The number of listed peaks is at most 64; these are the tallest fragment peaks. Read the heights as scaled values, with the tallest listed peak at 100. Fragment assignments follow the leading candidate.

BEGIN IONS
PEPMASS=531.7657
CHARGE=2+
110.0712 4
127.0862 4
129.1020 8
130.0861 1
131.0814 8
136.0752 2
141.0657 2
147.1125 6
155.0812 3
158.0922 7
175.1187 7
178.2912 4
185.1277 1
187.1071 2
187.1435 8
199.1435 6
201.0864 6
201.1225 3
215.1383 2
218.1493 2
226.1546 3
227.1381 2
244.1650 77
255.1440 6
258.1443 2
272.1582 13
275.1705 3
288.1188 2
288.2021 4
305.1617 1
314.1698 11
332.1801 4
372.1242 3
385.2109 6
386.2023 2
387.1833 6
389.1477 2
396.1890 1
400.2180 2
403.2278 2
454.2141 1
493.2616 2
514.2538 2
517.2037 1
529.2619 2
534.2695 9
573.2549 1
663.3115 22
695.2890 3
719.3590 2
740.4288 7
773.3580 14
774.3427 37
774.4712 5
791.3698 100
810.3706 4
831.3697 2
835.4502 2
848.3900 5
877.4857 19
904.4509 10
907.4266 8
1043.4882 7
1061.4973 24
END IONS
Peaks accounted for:
| m/z | ion |
|---|---|
| 129.1020 | y1-H2O+ |
| 130.0861 | y1-NH3+ |
| 131.0814 | a1+ |
| 147.1125 | y1+ |
| 244.1650 | a2+ |
| 258.1443 | y2-NH3+ |
| 272.1582 | b2+ |
| 275.1705 | y2+ |
| 386.2023 | y3-NH3+ |
| 387.1833 | y6-H2O++ |
| 389.1477 | QEM internal |
| 396.1890 | y6++ |
| 400.2180 | b3+ |
| 403.2278 | y3+ |
| 517.2037 | QEMQ internal |
| 529.2619 | b4+ |
| 534.2695 | y4+ |
| 663.3115 | y5+ |
| 773.3580 | y6-H2O+ |
| 774.3427 | y6-NH3+ |
| 791.3698 | y6+ |
| 904.4509 | y7+ |
Candidate sequences:
1. (cam)-TIQEMQQK, 0.80
2. anything else, 0.20
Observed mass: 1061.517 Da

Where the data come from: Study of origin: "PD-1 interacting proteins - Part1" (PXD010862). The sample derives from Mus musculus. The sample: material: CD4+ effector T cells; extract: Strep-Tactin affinity purification of PD-1 complexes. Proteins were cut into peptides with trypsin. Note that the instrument was Orbitrap Fusion Lumos. Peaks come from MaxQuant's processed lists, in which most multiply charged fragments are given as 1+.